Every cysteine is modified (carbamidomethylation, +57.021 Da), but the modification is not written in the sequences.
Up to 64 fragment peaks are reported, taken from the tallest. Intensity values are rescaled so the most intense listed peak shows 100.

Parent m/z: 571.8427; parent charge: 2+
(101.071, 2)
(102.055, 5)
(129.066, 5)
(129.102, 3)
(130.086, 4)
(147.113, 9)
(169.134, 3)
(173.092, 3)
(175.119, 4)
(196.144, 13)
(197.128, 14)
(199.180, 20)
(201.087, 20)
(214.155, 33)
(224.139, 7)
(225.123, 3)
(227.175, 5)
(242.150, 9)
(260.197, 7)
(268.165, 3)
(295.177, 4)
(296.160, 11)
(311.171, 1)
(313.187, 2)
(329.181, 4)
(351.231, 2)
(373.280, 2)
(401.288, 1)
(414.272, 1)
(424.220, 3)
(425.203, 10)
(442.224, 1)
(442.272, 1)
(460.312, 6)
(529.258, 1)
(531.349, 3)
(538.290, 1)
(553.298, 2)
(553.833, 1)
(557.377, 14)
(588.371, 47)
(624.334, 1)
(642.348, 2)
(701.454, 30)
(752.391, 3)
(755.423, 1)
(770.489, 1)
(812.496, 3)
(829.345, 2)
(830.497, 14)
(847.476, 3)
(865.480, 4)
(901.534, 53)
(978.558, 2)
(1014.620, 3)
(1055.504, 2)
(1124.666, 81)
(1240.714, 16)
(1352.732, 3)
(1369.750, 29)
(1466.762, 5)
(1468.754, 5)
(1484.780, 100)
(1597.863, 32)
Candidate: QIAEIGASLIK - 99%
Mods: none; Elemental formula: C51H91N13O16; Calculated mass: 1141.6707 Da; Precursor mass error: +0.2 ppm; Matched intensity: 49%; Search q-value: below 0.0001; Protein match: Beta-lactamase (blaTEM-1, Q4AE67); Precursor neutral mass: 1141.671 Da
Assigned peaks: 147.113 (y1+), 260.197 (y2+), 373.280 (y3+), 460.312 (y4+), 531.349 (y5+), 588.371 (y6+), 701.454 (y7+), 351.231 (y7++), 830.497 (y8+), 901.534 (y9+), 1014.620 (y10+), 242.150 (b2+), 313.187 (b3+), 442.224 (b4+), 129.102 (y1-H2O+), 130.086 (y1-NH3+), 224.139 (b2-H2O+), 225.123 (b2-NH3+), 295.177 (b3-H2O+), 296.160 (b3-NH3+), 424.220 (b4-H2O+), 425.203 (b4-NH3+), 538.290 (b5-NH3+), 752.391 (b8-H2O+), 865.480 (b9-H2O+), 978.558 (b10-H2O+), 101.071 (a1+), 214.155 (a2+), 129.066 (internal GA), 173.092 (internal AE-CO), 199.180 (internal LI-CO), 201.087 (internal AE), 227.175 (internal LI), 329.181 (internal IGAS), 102.055 (imm(E))

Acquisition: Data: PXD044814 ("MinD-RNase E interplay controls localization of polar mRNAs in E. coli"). Sample organism: Escherichia coli. Conditions of this sample: strain: chi1488 (minicell-producing); material: minicells (cell poles); extract: anti-GFP pull-down of MS2-GFP-bound RNA, on-bead tryptic digest. Cleaved with trypsin. Instrument | Q Exactive Plus. Multiply charged fragments may be listed at their singly charged m/z, since the data were charge-deconvoluted.